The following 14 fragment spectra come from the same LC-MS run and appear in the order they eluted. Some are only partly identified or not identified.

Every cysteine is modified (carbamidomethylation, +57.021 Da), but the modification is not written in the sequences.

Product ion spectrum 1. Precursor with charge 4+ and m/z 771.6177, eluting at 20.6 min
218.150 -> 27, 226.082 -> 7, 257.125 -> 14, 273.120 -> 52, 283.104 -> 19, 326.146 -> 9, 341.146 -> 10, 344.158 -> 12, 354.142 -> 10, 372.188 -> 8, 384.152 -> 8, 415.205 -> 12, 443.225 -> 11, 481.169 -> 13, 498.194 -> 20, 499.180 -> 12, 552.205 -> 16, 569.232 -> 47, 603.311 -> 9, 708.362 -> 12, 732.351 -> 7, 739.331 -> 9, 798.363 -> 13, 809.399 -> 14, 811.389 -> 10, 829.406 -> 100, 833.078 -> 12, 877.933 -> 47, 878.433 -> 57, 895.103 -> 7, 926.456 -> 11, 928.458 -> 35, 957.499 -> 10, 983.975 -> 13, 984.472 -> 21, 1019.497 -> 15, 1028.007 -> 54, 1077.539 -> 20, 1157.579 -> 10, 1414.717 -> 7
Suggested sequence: ESGQNAASGQVAQTPQDKEEAKPEANAEAK
Certainty: high, 90%
Mods: none | Molecular formula: C125H203N39O52 | Calculated monoisotopic mass: 3082.4439 Da | Mass error: -0.7 ppm | Residues the ladder does not order: E1-A6, S8-Q10, A12-Q13, P15-D17, K18-E19, E20-A21, A25-E28, A29-K30
Peak assignments: y2 = 218.150; int(NAA) = 257.125; int(SGQ) = 273.120; int(PQD) = 341.146; int(NAAS) = 344.158; int(QDK) = 372.188; b4-H2O = 384.152; y8(2+) = 415.205; b5-H2O = 498.194; b5-NH3 = 499.180; b6-H2O = 569.232; y6 = 603.311; y7 = 732.351; y23(3+) = 809.399; y8-H2O = 811.389; y8 = 829.406; y24(3+) = 833.078; y16(2+) = 877.933; y16(2+) 13C = 878.433; y17(2+) = 928.458; y9 = 957.499; y18-NH3(2+) = 983.975; y18-NH3(2+) 13C = 984.472; y19-NH3(2+) = 1019.497; y19(2+) = 1028.007; y20(2+) = 1077.539; y11 = 1157.579; y13 = 1414.717

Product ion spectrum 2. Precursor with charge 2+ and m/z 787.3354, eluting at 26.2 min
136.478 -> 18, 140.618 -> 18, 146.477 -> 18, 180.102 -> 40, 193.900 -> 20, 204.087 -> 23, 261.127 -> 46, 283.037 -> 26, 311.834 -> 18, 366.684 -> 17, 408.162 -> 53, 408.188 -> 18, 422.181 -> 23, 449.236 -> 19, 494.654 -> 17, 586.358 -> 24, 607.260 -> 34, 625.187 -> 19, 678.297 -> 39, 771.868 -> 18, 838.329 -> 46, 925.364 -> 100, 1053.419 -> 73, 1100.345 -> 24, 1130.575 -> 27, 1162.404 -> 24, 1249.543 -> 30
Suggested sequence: LM[+15.9949]M[+15.9949]LQSCAGQSCR
Certainty: very high, 99%
Mods: oxidation on M2 and oxidation on M3 | Molecular formula: C59H104N20O22S4 | Calculated monoisotopic mass: 1572.6517 Da | Mass error: +2.9 ppm | Residues the ladder does not order: L1-M2, G9-Q10, S11-R13
Peak assignments: b2 = 261.127; b3 = 408.162; y3 = 422.181; y5 = 607.260; y6 = 678.297; y7 = 838.329; y8 = 925.364; y9 = 1053.419; y11-CH4SO = 1249.543

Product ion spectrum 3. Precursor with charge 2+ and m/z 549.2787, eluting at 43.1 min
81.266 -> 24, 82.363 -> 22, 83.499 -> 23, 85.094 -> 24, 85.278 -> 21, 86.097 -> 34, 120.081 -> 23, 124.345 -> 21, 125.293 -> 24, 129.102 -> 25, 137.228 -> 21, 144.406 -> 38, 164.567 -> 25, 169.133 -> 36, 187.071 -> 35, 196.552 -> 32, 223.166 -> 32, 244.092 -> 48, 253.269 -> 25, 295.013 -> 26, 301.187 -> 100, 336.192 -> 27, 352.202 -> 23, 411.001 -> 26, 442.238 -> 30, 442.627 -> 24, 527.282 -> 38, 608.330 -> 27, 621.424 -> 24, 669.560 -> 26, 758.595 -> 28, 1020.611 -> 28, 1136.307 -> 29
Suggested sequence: DAGVEVPEPGK
Certainty: high, 90%
Mods: none | Molecular formula: C47H76N12O18 | Calculated monoisotopic mass: 1096.5401 Da | Mass error: +2.5 ppm | Residues the ladder does not order: D1-A2, V4-V6, P7-E8, P9-K11
Peak assignments: y1-H2O = 129.102; b2 = 187.071; b3 = 244.092; y3 = 301.187; y5 = 527.282; y6-H2O = 608.330

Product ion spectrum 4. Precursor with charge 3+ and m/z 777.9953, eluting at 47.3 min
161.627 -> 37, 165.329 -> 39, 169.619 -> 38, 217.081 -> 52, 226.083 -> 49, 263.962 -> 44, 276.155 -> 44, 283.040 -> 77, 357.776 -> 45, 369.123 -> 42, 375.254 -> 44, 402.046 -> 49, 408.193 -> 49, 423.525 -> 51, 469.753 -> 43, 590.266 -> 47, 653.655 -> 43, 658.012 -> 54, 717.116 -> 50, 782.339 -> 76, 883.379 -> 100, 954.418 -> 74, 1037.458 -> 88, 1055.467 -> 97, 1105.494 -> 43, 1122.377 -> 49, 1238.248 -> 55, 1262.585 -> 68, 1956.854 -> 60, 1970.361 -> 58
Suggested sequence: [+42.0106]-SNTDEGSVATDSATATDSTACTK
Certainty: low, 60%
Also possible: other (low, 40%)
Peak assignments: b2-H2O = 226.083; y3 = 408.193; y7 = 782.339; y8 = 883.379; y9 = 954.418; y10-H2O = 1037.458; y10 = 1055.467

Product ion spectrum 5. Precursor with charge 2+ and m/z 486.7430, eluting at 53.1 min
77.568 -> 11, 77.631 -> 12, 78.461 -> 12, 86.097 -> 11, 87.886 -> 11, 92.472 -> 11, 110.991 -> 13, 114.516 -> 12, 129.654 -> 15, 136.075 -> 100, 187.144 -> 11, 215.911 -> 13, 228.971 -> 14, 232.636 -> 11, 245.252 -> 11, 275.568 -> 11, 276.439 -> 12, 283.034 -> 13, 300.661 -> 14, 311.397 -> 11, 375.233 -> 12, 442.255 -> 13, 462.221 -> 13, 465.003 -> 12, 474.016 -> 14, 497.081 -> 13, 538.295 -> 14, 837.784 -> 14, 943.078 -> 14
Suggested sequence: YGDVYSLR
Certainty: high, 90%
Mods: none | Molecular formula: C44H65N11O14 | Calculated monoisotopic mass: 971.4712 Da | Mass error: +0.2 ppm | Residues the ladder does not order: Y1-V4, S6-R8
Peak assignments: imm(L/I) = 86.097; imm(Y) = 136.075; y3 = 375.233; y4 = 538.295

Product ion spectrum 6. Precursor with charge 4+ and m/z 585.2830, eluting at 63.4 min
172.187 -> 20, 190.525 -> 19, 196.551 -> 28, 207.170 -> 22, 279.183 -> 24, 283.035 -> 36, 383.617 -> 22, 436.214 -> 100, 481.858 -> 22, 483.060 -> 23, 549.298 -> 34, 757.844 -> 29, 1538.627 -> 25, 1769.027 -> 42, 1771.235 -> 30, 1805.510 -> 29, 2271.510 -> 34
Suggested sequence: LGEHDIYRNEGTEQFISSSR
Certainty: low, 60%
Also possible: other (low, 40%)
Peak assignments: y4 = 436.214; y5 = 549.298; b13(2+) = 757.844

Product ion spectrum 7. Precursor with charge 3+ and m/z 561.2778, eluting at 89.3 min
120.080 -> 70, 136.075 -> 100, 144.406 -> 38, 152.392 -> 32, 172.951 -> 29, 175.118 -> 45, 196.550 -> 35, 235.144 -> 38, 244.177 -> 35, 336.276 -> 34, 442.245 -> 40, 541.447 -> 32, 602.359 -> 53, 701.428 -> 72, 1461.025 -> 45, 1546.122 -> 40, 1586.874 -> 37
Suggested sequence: EQMTEQAYVNVLTR
Certainty: low, 60%
Also possible: other (low, 40%)
Peak assignments: imm(Y) = 136.075; y1 = 175.118; y5 = 602.359; y6 = 701.428

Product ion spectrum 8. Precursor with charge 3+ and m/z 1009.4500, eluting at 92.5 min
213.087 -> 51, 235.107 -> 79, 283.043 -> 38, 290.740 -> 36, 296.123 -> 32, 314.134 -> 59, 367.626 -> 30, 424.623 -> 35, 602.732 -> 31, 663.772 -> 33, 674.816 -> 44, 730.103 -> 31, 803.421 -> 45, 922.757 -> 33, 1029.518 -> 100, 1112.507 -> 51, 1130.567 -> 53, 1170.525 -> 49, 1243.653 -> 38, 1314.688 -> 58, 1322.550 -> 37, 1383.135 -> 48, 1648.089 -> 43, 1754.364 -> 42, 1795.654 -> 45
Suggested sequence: DFPDTLDCSSSQETEAITPEEREELK
Certainty: low, 60%
Also possible: other (low, 40%)
Peak assignments: a2 = 235.107; int(PDT-H2O) = 296.123; int(PDT) = 314.134; y6 = 803.421; y8 = 1029.518; y9 = 1130.567; y10 = 1243.653; y11 = 1314.688

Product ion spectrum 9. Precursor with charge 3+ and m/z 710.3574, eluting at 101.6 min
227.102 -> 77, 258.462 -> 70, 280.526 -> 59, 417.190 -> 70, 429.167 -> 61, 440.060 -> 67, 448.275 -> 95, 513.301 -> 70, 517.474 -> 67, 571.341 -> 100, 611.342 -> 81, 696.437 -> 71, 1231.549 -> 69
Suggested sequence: QTGLLVMGPENSQYYTTVK
Certainty: low, 60%
Also possible: other (low, 40%)
Peak assignments: y4 = 448.275; b5 = 513.301; y5 = 611.342

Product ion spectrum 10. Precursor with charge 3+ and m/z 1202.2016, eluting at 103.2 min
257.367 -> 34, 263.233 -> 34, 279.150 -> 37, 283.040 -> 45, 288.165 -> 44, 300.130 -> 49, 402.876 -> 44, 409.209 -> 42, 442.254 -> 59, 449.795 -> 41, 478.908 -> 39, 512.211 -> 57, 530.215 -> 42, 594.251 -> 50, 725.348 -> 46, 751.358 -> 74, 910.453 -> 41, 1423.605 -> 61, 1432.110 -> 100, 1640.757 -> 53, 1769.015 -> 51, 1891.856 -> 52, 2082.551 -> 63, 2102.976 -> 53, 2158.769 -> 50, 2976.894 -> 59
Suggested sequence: NGQTEVLPEECNDQVHDSQSVQMIDNEVFDK
Certainty: low, 60%
Also possible: other (low, 40%)
Peak assignments: b3 = 300.130; y3 = 409.209; b5-H2O = 512.211; b5 = 530.215; b7-NH3 = 725.348; y6 = 751.358; y24-NH3(2+) = 1423.605; y24(2+) = 1432.110; y16 = 1891.856

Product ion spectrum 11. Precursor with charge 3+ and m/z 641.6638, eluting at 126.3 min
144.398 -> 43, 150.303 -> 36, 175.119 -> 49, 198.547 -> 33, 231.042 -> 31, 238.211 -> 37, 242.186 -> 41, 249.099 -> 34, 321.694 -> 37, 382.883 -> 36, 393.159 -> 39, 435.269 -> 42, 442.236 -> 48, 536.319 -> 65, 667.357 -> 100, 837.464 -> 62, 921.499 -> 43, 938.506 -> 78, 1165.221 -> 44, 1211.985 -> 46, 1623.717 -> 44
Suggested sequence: KLQDWNAETGLMTFIR
Certainty: high, 90%
Mods: none | Molecular formula: C86H135N23O25S | Calculated monoisotopic mass: 1921.9720 Da | Mass error: -1.3 ppm | Residues the ladder does not order: K1-L2, Q3-E8, G10-L11, F14-I15
Peak assignments: y1 = 175.119; b2 = 242.186; y3 = 435.269; y4 = 536.319; y5 = 667.357; y7 = 837.464; y8 = 938.506

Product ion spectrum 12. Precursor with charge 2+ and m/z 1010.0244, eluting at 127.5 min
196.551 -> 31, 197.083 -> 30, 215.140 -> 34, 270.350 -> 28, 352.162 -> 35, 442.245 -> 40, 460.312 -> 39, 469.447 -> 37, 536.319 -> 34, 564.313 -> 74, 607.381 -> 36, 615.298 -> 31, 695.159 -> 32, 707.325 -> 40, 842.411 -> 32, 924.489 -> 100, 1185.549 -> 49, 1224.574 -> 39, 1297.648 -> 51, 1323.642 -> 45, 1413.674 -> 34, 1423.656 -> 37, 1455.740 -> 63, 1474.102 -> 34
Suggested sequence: LVDHVYDDQVIDFLTVK
Certainty: high, 90%
Mods: none | Molecular formula: C93H143N21O29 | Calculated monoisotopic mass: 2018.0361 Da | Mass error: -0.9 ppm | Residues the ladder does not order: L1-V5, Y6-D7, D8-I11, L14-K17
Peak assignments: int(VDH) = 352.162; y4 = 460.312; a5 = 536.319; b5 = 564.313; y5 = 607.381; b7 = 842.411; b11 = 1297.648; y12 = 1455.740

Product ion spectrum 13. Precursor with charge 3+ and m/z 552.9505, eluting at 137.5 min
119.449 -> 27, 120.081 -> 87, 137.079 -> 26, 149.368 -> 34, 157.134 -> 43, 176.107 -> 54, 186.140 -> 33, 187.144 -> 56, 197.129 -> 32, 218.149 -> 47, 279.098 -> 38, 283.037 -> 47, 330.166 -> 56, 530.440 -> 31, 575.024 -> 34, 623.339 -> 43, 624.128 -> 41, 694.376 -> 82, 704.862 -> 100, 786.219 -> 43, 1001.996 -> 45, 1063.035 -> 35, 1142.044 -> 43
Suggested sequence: TIDYLEEVAIEYAK
Certainty: high, 90%
Mods: none | Molecular formula: C76H117N15O26 | Calculated monoisotopic mass: 1655.8294 Da | Mass error: +0.2 ppm | Residues the ladder does not order: T1-D3, Y4-V8, I10-Y12, A13-K14
Peak assignments: a2 = 187.144; b2-H2O = 197.129; y2 = 218.149; b3 = 330.166; y5 = 623.339; y6 = 694.376

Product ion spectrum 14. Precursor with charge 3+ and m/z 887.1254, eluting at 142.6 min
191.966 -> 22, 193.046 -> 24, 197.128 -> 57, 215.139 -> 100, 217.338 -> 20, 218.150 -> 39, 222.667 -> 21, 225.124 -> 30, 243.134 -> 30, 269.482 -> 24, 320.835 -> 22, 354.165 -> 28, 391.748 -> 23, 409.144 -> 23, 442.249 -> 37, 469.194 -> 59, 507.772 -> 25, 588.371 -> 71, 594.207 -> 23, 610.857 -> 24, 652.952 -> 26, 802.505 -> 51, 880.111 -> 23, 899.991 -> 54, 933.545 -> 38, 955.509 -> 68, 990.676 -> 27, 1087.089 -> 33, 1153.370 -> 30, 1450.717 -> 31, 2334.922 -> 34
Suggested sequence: ELEDFVQSSGEHGVIVMTLGTLVAK
Certainty: high, 90%
Mods: none | Molecular formula: C117H191N29O39S | Calculated monoisotopic mass: 2658.3575 Da | Mass error: -1.2 ppm | Residues the ladder does not order: E1-L2, E3-D4, F5-Q7, S8-V16, T18-L19, G20-V23, A24-K25
Peak assignments: a2 = 215.139; y2 = 218.150; b2-H2O = 225.124; b2 = 243.134; b3-H2O = 354.165; b4-H2O = 469.194; y6 = 588.371; y8 = 802.505; y18(2+) = 899.991; y9 = 933.545; y19-NH3(2+) = 955.509; y21(2+) = 1087.089

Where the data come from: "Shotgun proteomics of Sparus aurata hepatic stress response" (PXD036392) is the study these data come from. Species: Sparus aurata. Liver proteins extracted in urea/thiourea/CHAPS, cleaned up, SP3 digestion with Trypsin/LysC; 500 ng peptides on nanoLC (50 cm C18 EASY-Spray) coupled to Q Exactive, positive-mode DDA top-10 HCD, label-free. Sample conditions: material: liver; trial: overcrowding; time: 54 days. The digest was prepared with trypsin. What were the spectra measured on? Q Exactive.